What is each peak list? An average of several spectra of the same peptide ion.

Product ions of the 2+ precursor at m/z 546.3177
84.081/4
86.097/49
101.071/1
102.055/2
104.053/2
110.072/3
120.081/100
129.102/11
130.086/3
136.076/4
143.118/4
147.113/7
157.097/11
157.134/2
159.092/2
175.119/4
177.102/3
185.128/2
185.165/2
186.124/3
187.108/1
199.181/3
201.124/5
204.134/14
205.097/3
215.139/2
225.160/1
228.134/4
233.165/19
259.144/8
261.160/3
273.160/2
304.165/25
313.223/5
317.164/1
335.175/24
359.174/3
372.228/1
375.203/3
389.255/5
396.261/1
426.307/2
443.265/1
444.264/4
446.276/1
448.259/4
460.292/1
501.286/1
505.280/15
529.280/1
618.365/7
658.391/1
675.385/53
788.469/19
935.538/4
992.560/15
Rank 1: VGFIGLGIMGK - 99%
PTMs: none
Monoisotopic mass: 1090.6209 Da
Intensity explained: 85%
Bonds covered: 10 of 10
From protein: 2-hydroxy-3-oxopropionate reductase (garR, P0ABQ2)
Location: 3-13
Protein's organism: Escherichia coli
Stretches of unproven order: none
Peaks accounted for: 147.113 -> y1, 204.134 -> y2, 335.175 -> y3, 448.259 -> y4, 505.280 -> y5, 618.365 -> y6, 675.385 -> y7, 788.469 -> y8, 935.538 -> y9, 992.560 -> y10, 157.097 -> b2, 304.165 -> b3, 130.086 -> y1-NH3, 186.124 -> y2-H2O, 187.108 -> y2-NH3, 317.164 -> y3-H2O, 129.102 -> a2, 177.102 -> internal GF-CO, 205.097 -> internal GF, 228.134 -> internal GLG, 233.165 -> internal FI-CO, 261.160 -> internal FI, 359.174 -> internal GIMG, 375.203 -> internal GFIG, 84.081 -> immonium K-NH3, 86.097 -> immonium L/I, 104.053 -> immonium M, 120.081 -> immonium F

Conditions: The sample material stems from Escherichia coli. Frag. method: HCD.